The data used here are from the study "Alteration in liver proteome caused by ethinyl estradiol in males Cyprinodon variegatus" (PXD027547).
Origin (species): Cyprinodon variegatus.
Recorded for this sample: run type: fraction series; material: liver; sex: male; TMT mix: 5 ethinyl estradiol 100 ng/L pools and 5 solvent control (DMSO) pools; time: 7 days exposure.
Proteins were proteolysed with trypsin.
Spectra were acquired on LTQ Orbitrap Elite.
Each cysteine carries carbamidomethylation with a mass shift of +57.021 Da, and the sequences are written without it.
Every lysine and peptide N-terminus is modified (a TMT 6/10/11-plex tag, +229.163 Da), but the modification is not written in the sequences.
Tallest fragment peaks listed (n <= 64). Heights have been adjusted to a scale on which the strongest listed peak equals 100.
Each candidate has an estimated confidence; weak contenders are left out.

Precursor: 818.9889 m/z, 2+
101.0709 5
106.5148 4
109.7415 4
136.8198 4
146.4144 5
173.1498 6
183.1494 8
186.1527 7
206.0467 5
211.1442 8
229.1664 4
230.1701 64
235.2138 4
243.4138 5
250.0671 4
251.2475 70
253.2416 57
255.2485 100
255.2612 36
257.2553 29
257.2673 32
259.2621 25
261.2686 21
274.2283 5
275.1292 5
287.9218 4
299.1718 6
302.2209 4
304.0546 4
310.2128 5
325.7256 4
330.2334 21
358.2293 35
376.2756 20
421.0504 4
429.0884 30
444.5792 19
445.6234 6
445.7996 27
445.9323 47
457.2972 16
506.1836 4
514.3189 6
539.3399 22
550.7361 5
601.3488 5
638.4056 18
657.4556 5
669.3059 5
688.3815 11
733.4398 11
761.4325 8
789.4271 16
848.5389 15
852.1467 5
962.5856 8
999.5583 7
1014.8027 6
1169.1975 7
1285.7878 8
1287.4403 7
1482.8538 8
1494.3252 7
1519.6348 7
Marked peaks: 230.1701 = cleaved tag | 358.2293 = b1 | 539.3399 = y2 | 330.2334 = a1 | 376.2756 = y1 | 638.4056 = y3 | 789.4271 = b6 | 457.2972 = b2 | 848.5389 = y5 | 688.3815 = b5 | 761.4325 = a6 | 999.5583 = b8 | 514.3189 = b3 | 101.0709 = imm Q | 601.3488 = b4
Candidates, best first:
1) QVGSSTPIVYK (very high)
Mods: only the fixed ones; Elemental formula: C69[13C]8H127N15[15N]2O21; Matched intensity: 28%; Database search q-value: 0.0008; Neutral mass: 1635.963 Da; Stretches of unproven order: P7-I8